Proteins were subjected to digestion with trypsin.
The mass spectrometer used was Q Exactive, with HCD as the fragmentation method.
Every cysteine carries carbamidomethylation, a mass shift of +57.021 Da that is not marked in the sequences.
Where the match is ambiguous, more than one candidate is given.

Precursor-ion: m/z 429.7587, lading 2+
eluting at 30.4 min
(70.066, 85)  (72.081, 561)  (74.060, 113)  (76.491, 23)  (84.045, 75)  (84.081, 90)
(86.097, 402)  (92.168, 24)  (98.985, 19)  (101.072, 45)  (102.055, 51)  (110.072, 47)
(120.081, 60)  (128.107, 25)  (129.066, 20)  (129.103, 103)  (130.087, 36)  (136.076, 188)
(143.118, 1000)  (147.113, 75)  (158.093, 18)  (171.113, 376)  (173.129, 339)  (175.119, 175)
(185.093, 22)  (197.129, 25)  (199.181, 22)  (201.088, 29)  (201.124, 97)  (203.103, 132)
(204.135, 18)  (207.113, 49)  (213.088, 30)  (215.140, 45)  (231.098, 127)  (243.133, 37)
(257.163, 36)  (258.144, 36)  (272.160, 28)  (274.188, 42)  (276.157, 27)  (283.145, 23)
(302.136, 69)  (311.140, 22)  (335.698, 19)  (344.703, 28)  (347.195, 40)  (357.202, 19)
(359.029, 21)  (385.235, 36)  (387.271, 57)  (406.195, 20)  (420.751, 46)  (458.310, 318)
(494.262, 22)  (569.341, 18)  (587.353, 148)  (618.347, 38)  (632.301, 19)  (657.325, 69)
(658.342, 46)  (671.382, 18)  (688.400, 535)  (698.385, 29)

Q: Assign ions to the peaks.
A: y1 at 175.119 | y2 at 274.188 | y3 at 387.271 | y4 at 458.310 | y5 at 587.353 | y6 at 688.400 | y6++ at 344.703 | b2 at 171.113 | b3 at 272.160 | y1-NH3 at 158.093 | y2-NH3 at 257.163 | y5-H2O at 569.341 | y6-H2O++ at 335.698 | y7-H2O++ at 385.235 | a2 at 143.118 | precursor-H2O++ at 420.751 | int. VT-CO at 173.129 | int. EA at 201.088 | int. VT at 201.124 | int. TE-CO at 203.103 | int. TE-H2O at 213.088 | int. TE at 231.098 | int. TEA at 302.136 | imm. V at 72.081 | imm. T at 74.060 | imm. E-H2O at 84.045 | imm. L/I at 86.097 | imm. E at 102.055

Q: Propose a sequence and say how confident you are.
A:
- AVTEAIVR, 99%

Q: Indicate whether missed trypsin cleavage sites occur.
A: No.

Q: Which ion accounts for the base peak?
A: m/z 143.118, ion a2, the first 2 residues (AV), charge 1+, minus CO.

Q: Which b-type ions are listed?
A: b2 and b3.